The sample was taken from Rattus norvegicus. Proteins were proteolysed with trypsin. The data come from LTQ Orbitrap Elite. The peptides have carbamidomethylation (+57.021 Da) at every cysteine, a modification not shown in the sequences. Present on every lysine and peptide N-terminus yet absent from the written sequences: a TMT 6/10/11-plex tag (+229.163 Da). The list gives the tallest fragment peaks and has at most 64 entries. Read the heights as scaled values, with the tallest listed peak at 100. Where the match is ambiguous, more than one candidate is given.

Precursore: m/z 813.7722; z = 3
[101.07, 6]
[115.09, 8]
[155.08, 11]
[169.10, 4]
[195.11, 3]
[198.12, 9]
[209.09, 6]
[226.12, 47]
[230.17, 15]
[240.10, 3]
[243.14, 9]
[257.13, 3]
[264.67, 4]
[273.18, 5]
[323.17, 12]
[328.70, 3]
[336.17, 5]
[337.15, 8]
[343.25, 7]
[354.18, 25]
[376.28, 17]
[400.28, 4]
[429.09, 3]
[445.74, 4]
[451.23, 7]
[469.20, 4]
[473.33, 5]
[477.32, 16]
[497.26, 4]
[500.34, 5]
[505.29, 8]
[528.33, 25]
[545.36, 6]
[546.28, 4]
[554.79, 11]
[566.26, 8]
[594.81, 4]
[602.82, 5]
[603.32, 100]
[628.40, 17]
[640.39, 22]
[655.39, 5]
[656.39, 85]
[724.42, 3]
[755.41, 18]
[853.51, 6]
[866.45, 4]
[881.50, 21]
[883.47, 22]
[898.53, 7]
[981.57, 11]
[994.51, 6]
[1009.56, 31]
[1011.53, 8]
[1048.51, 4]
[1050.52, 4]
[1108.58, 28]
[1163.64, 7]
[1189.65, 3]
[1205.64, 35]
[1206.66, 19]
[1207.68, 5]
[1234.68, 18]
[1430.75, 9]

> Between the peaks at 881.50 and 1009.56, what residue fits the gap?
A gap of 128.06 fits glutamine (Q), residue mass 128.06.

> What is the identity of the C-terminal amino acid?
K, lysine.

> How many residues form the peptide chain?
Its length is 18 residues.

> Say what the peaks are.
101.07 = immonium Q, 155.08 = int PG, 169.10 = int AP, 195.11 = int PP, 198.12 = int QP-CO, 226.12 = int QP, 230.17 = whole tag, 257.13 = int QQ, 323.17 = int PPQ, 343.25 = b1, 354.18 = int QQP, 376.28 = y1, 400.28 = b2, 451.23 = int PQQP, 469.20 = int PQQD, 477.32 = y2, 497.26 = y6-H2O^2, 500.34 = a3, 528.33 = b3, 546.28 = y7-NH3^2, 554.79 = y7^2, 566.26 = int PPQQD, 594.81 = y8-NH3^2, 603.32 = y8^2, 628.40 = a4, 640.39 = y3, 656.39 = b4, 755.41 = y4, 853.51 = a6, 866.45 = y5-NH3, 881.50 = b6, 883.47 = y5, 981.57 = a7, 994.51 = y6-NH3, 1009.56 = b7, 1011.53 = y6, 1108.58 = y7, 1163.64 = b9, 1205.64 = y8, 1234.68 = b10, 1430.75 = y11

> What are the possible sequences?
- IGQQPQQPGAPPQQDYTK (confidence 0.99)